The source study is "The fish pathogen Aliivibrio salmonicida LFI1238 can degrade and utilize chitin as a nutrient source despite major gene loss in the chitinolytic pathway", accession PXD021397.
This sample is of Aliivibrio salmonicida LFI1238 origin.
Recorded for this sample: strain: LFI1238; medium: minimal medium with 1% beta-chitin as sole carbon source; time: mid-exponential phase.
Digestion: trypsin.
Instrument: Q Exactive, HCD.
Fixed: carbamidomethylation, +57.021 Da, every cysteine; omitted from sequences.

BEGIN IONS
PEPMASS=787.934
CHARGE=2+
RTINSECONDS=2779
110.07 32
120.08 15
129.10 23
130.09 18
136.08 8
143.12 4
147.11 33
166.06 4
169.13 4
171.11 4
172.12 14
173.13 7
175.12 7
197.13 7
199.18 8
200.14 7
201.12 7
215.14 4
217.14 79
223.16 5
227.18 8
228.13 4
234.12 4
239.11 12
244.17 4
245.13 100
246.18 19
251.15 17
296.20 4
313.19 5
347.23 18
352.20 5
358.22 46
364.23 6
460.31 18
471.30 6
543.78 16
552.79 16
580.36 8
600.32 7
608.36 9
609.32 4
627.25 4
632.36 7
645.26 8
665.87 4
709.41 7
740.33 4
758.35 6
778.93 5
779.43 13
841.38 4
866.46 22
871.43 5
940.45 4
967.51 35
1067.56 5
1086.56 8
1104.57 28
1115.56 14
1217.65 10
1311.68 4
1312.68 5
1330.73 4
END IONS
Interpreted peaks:
ion	m/z
y_1	147.11
y_2	246.18
y_3	347.23
y_4	460.31
y_6	632.36
y_7	779.43
y_8	866.46
y_9	967.51
y_10	1104.57
y_10++	552.79
y_11	1217.65
y_12	1330.73
y_12++	665.87
b_2	245.13
b_3	358.22
b_4	471.30
b_5	608.36
b_6	709.41
b_10	1115.56
y_1-H2O	129.10
y_1-NH3	130.09
y_10-H2O	1086.56
y_10-H2O++	543.78
y_11-H2O++	600.32
b_12-H2O	1311.68
a_2	217.14
a_5	580.36
precursor-H2O++	778.93
int TV-CO	173.13
int IT-H2O	197.13
int II-CO	199.18
int TV	201.12
int IT	215.14
int LH-CO	223.16
int II	227.18
int HT	239.11
int LH	251.15
int LHT	352.20
int ILH	364.23
imm(H)	110.07
imm(F)	120.08
b_12-H2O isotope	1312.68
Candidate: MIILHTSFGDITVK
Certainty: high, 99%
Also possible: none
Modified residues: none; Bond coverage: 11 of 13; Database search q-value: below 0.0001; Protein match: Peptidyl-prolyl cis-trans isomerase (ppiB, B6EH42); Position in protein: 1-14; Organism: Aliivibrio salmonicida